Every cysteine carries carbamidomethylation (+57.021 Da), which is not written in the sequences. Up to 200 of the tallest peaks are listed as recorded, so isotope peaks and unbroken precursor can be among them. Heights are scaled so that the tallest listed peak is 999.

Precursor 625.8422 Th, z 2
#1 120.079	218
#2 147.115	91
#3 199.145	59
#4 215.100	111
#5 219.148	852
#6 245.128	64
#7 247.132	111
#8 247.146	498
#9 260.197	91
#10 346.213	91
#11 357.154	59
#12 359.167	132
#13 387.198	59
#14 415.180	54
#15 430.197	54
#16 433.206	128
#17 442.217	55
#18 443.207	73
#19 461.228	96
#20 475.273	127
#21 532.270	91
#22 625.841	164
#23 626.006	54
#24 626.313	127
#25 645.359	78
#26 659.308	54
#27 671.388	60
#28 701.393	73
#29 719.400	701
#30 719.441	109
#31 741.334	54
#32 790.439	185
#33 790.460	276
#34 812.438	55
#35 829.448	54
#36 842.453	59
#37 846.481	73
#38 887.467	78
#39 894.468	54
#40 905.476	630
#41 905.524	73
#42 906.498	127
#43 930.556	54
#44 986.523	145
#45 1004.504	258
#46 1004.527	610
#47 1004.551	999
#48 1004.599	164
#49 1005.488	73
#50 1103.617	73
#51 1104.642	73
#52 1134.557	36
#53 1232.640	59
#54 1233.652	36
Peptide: FVVDAPFNTLK
Conf.: firm
Modified residues: none
Monoisotopic mass: 1249.6707 Da
Matched intensity: 58%
Bonds covered: 7 of 10
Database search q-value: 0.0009
Precursor neutral mass: 1249.670 Da
Order not fixed by the main ion series: P6-T9
Ions assigned: 120.08 -> immonium F; 147.12 -> y1; 199.15 -> int. VV; 219.15 -> a2; 245.13 -> int. PF; 247.15 -> b2; 260.20 -> y2; 346.21 -> b3; 532.27 -> b5; 625.84 -> precursor^2; 701.39 -> y6-18; 719.40 -> y6; 790.44 -> y7; 887.47 -> y8-18; 905.48 -> y8; 986.52 -> y9-18; 1004.55 -> y9; 1103.62 -> y10

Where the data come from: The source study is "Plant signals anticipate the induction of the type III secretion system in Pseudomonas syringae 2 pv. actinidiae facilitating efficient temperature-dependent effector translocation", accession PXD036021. Sample source (organism): Pseudomonas syringae. Peptides were generated by digestion with trypsin. Acquired on TripleTOF 5600.